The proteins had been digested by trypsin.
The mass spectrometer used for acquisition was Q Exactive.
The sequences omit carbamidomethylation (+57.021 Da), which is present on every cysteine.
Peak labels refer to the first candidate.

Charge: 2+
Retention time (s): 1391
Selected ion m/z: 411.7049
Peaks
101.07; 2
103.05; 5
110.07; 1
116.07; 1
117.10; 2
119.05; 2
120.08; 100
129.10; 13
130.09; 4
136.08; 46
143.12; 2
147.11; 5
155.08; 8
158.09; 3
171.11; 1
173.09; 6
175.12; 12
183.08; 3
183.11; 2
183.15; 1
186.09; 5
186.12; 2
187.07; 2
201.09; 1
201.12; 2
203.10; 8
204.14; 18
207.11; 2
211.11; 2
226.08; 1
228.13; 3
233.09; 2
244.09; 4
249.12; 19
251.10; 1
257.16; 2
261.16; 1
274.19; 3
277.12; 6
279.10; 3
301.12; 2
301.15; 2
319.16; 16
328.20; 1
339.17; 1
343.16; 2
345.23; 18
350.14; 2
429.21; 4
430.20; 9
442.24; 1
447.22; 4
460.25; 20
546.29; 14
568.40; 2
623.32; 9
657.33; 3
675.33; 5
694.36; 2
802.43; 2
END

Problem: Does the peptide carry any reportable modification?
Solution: None.

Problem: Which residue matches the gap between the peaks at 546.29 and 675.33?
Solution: Observed 129.04, residue mass 129.04, matched to glutamate (E).

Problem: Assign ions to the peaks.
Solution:
* 101.07 = imm. Q
* 120.08 = imm. F
* 129.10 = y1-H2O
* 130.09 = y1-NH3
* 147.11 = y1
* 186.12 = y2-H2O
* 204.14 = y2
* 228.13 = internal VQ
* 244.09 = internal QD
* 249.12 = a2
* 277.12 = b2
* 301.12 = internal QDG
* 301.15 = y3-H2O
* 319.16 = y3
* 343.16 = internal VQD
* 429.21 = y4-H2O
* 430.20 = y4-NH3
* 447.22 = y4
* 546.29 = y5
* 657.33 = y6-H2O
* 675.33 = y6

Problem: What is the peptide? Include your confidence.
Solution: FEVQDGK
Chance of being right: 0.99

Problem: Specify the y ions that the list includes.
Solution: y1, y2, y3, y4, y5 and y6.

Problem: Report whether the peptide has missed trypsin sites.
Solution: Missed sites: 0.